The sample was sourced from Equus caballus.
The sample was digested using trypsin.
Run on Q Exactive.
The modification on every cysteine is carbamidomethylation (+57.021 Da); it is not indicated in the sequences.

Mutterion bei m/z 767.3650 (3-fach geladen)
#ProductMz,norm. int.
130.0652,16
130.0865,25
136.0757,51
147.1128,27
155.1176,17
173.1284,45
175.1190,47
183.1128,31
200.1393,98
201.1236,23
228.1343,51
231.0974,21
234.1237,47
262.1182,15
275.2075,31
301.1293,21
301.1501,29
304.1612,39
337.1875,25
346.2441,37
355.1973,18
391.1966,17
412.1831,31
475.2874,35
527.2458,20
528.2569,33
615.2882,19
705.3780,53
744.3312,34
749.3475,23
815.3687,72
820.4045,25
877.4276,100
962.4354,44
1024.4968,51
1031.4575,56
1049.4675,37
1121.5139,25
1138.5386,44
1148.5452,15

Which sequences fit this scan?
NLYHSEAFSINFGDTEEAKK [almost certain]

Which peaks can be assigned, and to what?
147.1128 -> y1, 275.2075 -> y2, 346.2441 -> y3, 475.2874 -> y4, 705.3780 -> y6, 820.4045 -> y7, 877.4276 -> y8, 1024.4968 -> y9, 1138.5386 -> y10, 228.1343 -> b2, 391.1966 -> b3, 528.2569 -> b4, 615.2882 -> b5, 744.3312 -> b6, 815.3687 -> b7, 962.4354 -> b8, 1049.4675 -> b9, 130.0865 -> y1-NH3, 1121.5139 -> y10-NH3, 1031.4575 -> b9-H2O, 200.1393 -> a2, 173.1284 -> int. SI-CO, 183.1128 -> int. SI-H2O, 201.1236 -> int. SI, 231.0974 -> int. TE, 234.1237 -> int. NF-CO, 262.1182 -> int. NF, 301.1293 -> int. YH, 136.0757 -> immonium Y

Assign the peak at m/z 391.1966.
The peak at m/z 391.1966 belongs to b3, i.e. the first 3 residues (NLY), charge 1+.

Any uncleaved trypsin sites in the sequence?
No cut occurred after K19, so the count is 1.

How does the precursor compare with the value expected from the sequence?
theoretical_mz=767.3658; error=-1.1 ppm.

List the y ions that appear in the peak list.
y1, y2, y3, y4, y6, y7, y8, y9 and y10.